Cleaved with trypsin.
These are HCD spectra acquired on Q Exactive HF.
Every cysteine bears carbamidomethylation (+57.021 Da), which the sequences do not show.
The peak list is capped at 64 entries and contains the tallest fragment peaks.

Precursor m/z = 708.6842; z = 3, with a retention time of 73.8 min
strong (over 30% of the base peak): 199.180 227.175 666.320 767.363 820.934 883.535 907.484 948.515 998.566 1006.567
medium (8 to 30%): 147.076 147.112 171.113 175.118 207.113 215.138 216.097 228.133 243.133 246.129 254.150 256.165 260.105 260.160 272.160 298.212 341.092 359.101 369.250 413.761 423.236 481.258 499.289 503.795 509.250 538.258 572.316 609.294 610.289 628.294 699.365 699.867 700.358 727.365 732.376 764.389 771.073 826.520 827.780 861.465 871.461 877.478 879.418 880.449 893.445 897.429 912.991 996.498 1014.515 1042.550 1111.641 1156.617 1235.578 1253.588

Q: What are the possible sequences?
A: GITNLCVIGGDGSLTGADTFR (secure, 99%)

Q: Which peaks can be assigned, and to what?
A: 175.118: y1 | 423.236: y3 | 538.258: y4 | 609.294: y5 | 666.320: y6 | 767.363: y7 | 880.449: y8 | 1253.588: y13 | 171.113: b2 | 272.160: b3 | 499.289: b5 | 871.461: b8 | 1235.578: y13-H2O | 254.150: b3-H2O | 228.133: internal IGG
Probably mixed in: SPPTSASVSTVIDGPTQILVR, charge 3, m/z 709.06; its peaks: 628.294: b7 | 727.365: b8 | 883.535: y8 | 998.566: y9 | 1111.641: y10